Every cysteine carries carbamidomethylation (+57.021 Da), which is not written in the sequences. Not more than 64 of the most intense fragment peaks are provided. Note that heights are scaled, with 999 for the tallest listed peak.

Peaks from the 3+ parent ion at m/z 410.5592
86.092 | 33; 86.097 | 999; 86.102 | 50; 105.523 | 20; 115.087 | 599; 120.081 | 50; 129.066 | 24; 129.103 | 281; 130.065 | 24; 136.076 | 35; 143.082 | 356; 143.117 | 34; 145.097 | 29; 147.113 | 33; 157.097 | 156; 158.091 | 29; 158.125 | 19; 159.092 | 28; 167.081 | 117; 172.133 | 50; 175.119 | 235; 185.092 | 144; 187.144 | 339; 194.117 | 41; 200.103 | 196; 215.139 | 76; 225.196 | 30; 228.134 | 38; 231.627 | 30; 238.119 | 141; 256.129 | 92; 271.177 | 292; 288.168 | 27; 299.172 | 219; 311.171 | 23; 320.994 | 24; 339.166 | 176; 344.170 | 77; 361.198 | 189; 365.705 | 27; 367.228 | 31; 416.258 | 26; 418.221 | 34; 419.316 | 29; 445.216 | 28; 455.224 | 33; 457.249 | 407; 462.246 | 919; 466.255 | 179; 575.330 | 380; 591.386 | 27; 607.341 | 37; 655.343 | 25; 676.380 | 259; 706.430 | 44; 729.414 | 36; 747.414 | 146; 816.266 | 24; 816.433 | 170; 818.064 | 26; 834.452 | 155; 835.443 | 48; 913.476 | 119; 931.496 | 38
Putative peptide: AAGVPSATITWR - 99%
PTMs: none
Calculated monoisotopic mass: 1228.6564 Da
Intensity explained: 86%
Taxon: Homo sapiens
Neutral mass: 1228.656 Da
Explained peaks:
86.097: imm. L/I
462.246: y3
115.087: a2
457.249: y8-18^2
575.330: y4
143.082: b2
187.144: internal-TI-28
271.177: a4
129.103: internal-GV-28
676.380: y5
175.119: y1
299.172: b4
200.103: b3
361.198: y2
466.255: y8^2
816.433: y7-18
157.097: internal-GV
834.452: y7
747.414: y6
185.092: internal-PS
238.119: internal-PSA-18
167.081: internal-PS-18
256.129: internal-PSA
344.170: y2-17
215.139: internal-TI
228.134: internal-AGV
931.496: y8
231.627: y3^2
158.091: y1-17
445.216: y3-17
159.092: imm. W
288.168: y4^2
655.343: b8
129.066: internal-AG

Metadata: Taxonomy: Homo sapiens. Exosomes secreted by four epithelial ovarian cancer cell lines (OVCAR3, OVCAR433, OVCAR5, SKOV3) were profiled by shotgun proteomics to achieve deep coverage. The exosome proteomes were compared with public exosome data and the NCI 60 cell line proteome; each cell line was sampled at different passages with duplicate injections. Recorded for this sample: strain: OVCAR433; material: exosomes from cell culture; health: epithelial ovarian cancer; method: Q Exactive LC-MS/MS. Cleaved with trypsin. Frag. method: HCD.